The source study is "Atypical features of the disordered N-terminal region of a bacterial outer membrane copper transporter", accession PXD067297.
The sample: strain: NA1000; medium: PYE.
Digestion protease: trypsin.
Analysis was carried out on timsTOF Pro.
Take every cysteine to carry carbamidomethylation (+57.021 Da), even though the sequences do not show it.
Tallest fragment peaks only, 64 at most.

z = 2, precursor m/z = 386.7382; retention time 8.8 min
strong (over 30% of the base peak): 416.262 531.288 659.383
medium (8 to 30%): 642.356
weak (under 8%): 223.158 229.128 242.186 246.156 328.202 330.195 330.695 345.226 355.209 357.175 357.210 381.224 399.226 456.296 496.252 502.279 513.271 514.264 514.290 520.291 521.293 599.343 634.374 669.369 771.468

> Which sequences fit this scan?
- IKDAVAR | very high

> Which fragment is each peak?
531.29: y5+
416.26: y4+
659.38: y6+
642.36: y6-NH3+
514.26: y5-NH3+
229.13: y2-NH3+
345.23: y3+
330.20: y6++
357.18: internal-DAVA
246.16: y2+
357.21: b3+
242.19: b2+